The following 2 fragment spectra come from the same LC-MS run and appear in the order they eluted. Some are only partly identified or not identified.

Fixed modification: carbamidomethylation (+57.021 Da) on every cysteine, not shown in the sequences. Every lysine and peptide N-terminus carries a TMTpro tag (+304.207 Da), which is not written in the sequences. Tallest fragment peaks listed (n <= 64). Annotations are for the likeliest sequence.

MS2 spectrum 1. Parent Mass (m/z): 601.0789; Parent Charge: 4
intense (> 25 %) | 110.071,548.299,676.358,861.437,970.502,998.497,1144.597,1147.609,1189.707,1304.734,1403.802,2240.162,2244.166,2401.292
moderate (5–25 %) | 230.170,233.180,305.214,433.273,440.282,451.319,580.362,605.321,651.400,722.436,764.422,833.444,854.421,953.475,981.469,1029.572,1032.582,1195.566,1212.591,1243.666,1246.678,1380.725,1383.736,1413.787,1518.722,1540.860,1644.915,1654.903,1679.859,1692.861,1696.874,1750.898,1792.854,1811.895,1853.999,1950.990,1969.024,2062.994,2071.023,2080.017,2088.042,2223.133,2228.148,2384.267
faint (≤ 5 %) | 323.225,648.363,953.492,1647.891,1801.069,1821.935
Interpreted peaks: none
Interpretation: no reliable match

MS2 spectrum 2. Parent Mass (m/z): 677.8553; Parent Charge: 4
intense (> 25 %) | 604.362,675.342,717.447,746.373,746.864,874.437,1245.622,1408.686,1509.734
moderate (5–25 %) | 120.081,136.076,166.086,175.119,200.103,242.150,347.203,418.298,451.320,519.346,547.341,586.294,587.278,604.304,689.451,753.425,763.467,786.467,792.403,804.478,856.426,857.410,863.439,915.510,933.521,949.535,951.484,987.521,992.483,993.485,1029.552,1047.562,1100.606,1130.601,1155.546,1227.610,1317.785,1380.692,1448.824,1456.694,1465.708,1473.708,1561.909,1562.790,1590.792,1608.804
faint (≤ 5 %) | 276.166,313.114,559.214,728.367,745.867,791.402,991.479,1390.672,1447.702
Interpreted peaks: none
Interpretation: none found

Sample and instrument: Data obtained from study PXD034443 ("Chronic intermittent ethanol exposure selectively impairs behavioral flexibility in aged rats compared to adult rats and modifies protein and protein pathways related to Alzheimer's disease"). organism=Rattus norvegicus. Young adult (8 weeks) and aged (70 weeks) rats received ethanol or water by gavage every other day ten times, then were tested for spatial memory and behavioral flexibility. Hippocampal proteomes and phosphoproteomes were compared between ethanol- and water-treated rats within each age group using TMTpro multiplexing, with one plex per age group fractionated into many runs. Recorded for this sample: material: hippocampus; time: aged (70 weeks old at start); tmt mix: ethanol gavage and water gavage rats; fraction: 24. The protein sample was treated with trypsin for digestion. Acquired on Q Exactive HF.